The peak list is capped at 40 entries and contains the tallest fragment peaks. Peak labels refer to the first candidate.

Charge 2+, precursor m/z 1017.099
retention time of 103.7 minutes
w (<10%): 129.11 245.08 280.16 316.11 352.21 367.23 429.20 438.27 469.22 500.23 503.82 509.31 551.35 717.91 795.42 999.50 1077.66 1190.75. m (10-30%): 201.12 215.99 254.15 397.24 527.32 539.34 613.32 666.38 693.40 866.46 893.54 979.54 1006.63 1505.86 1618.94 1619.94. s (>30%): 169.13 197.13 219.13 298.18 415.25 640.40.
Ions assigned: int(PV-CO) = 169.13, int(PV) = 197.13, y2-H2O = 201.12, y2 = 219.13, int(DE) = 245.08, int(PGV) = 254.15, int(PVT-H2O) = 280.16, int(PVT) = 298.18, int(DEA) = 316.11, int(VLPG) = 367.23, y4-H2O = 397.24, y4 = 415.25, int(ALDE) = 429.20, int(PGVIA) = 438.27, b10++ = 503.82, b5-H2O = 509.31, b5 = 527.32, b11++ = 539.34, int(PGVIAL) = 551.35, b6 = 640.40, b14++ = 717.91, b9 = 893.54, b10 = 1006.63, b11 = 1077.66, b12 = 1190.75, b15 = 1505.86, b16 = 1618.94, b16 isotope = 1619.94
Best match: LEGKVLPGVIALDEAIPVTV (prob. 0.99)
Mods: none; Molecular formula: C94H161N21O28; Monoisotopic mass: 2032.1820 Da; Source protein: Phosphoglycerate kinase 1, chloroplastic (PGK1, Q9LD57); Protein positions: 462-481; Protein's organism: Arabidopsis thaliana; Termini: one end was not made by the enzyme

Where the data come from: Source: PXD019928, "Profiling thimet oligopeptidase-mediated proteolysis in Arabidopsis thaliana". Organism(s): Arabidopsis thaliana. Sample conditions: strain: Col-0; material: leaf (rosette); genotype: wild type; time: 6 weeks; extract: TCA/acetone extract, SCX peptide enrichment. Proteins were digested with trypsin. Acquisition instrument: Q Exactive HF-X.